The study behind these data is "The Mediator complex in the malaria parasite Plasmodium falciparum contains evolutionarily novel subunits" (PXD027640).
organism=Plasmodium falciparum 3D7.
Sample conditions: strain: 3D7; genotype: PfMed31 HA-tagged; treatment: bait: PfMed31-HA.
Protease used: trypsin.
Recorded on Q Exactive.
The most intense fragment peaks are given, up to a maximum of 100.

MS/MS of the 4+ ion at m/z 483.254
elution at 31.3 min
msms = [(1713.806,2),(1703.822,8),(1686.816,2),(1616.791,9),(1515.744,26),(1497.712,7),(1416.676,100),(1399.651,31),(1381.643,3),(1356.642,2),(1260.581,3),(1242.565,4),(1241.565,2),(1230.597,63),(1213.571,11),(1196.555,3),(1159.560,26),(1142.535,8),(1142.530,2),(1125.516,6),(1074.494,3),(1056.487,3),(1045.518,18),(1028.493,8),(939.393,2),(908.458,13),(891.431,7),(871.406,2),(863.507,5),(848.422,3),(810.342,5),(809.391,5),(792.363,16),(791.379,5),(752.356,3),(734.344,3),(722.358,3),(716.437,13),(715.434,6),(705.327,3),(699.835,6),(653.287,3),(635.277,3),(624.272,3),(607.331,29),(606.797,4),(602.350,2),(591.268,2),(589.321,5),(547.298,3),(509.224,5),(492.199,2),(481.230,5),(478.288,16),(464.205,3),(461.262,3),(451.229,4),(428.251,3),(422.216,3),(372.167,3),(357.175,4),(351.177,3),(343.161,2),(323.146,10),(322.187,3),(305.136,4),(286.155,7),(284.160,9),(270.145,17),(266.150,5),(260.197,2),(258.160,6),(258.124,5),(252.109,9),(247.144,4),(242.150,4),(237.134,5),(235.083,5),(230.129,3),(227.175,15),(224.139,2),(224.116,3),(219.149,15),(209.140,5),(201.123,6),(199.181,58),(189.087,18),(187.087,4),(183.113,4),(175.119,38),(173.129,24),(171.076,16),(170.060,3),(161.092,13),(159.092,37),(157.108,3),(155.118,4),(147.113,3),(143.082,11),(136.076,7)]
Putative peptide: ILSTVWANHVSDEFRR
Certainty: firm
Modified residues: none | Calculated monoisotopic mass: 1928.9857 Da | Matched intensity: 76% | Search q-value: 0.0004 | From protein: 60S ribosomal protein L3 (PF3D7_1027800, Q8IJC6) | Measured neutral mass: 1928.987 Da
Peaks accounted for:
157.108 y1-H2O
159.092 immonium W
161.092 internal ST-CO
171.076 internal ST-H2O
173.129 internal LS-CO
175.119 y1
183.113 internal LS-H2O
189.087 internal ST
199.181 a2
201.123 internal LS
209.140 internal HV-CO
224.116 internal NH-CO
227.175 b2
230.129 internal WA-CO
237.134 internal HV
252.109 internal NH
258.124 internal WA
258.160 internal VW-CO
286.155 internal VW
323.146 internal ANH
351.177 internal NHV
372.167 internal WAN
422.216 internal ANHV
461.262 y3-NH3
478.288 y3
509.224 internal WANH
589.321 y4-H2O
606.797 y10-H2O++
607.331 y4
699.835 y11-H2O++
705.327 y5-NH3
722.358 y5
791.379 y6-H2O
792.363 y6-NH3
809.391 y6
891.431 y7-NH3
908.458 y7
1028.493 y8-NH3
1045.518 y8
1142.535 y9-NH3
1159.560 y9
1213.571 y10-NH3
1230.597 y10
1399.651 y11-NH3
1416.676 y11
1515.744 y12
1616.791 y13
1703.822 y14